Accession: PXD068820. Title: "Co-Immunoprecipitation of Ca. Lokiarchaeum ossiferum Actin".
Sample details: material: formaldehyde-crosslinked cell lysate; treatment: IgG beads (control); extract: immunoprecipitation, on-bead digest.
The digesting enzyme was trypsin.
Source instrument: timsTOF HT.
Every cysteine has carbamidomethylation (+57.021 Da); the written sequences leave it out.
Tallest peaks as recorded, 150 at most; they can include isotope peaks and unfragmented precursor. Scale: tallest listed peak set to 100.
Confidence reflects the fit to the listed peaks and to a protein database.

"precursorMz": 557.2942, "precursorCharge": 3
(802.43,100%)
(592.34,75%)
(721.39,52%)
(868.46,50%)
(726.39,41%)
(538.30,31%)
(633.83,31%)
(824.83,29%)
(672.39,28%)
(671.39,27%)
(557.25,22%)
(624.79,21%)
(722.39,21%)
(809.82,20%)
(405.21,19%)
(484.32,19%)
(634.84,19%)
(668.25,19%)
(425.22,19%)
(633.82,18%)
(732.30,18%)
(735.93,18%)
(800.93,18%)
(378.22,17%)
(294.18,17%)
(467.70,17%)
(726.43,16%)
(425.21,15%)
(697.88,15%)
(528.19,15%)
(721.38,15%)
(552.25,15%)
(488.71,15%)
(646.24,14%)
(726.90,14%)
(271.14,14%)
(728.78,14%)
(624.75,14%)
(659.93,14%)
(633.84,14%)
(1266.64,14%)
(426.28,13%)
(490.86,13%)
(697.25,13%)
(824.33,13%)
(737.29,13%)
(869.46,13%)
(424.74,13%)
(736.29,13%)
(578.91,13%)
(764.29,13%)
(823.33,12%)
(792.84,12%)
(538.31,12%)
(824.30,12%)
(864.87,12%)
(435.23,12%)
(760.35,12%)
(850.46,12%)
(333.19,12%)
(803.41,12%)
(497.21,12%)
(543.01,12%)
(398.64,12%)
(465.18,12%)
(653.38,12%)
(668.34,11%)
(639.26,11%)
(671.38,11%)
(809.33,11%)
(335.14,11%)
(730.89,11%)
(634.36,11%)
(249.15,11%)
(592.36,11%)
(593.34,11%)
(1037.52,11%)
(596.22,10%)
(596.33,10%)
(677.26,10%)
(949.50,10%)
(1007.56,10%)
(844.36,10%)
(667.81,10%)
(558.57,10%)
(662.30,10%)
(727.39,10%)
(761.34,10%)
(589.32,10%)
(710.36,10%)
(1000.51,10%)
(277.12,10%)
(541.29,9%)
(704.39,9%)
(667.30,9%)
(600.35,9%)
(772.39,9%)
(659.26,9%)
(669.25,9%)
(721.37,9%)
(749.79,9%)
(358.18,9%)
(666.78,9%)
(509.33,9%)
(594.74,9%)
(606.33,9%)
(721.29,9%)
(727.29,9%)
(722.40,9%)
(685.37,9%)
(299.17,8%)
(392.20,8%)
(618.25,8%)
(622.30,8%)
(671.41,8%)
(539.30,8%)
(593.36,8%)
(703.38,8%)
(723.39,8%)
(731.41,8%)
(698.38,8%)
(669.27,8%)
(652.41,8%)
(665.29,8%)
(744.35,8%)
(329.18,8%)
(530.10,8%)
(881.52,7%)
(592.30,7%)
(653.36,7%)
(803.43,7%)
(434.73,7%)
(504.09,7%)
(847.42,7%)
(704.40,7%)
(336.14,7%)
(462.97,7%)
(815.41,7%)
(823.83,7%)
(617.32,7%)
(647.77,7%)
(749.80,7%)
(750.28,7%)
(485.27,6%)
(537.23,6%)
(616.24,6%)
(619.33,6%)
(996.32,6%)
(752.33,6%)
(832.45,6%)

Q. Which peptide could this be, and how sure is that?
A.
- AFGKPIGMFEGIQFK (prob. 99%)

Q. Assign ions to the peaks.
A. 294.18 y2+, 336.14 internal GMF, 405.21 y3-NH3+, 434.73 y7++, 465.18 internal GMFE, 592.34 y5+, 593.34 y5+ iso1, 633.83 y11++, 653.38 b7-H2O+, 671.38 b7+, 697.88 y12++, 698.38 y12++ iso1, 703.38 y6-H2O+, 721.39 y6+, 722.40 y6+ iso1, 726.39 y13++, 802.43 b8+, 850.46 y7-H2O+, 868.46 y7+, 949.50 b9+, 1266.64 y11+

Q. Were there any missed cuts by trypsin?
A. Zero.

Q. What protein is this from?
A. Crotonobetainyl-CoA reductase (NEF87_000329, A0ABY6HN94), residues 271 to 285.

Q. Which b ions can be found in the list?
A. b7, b8 and b9.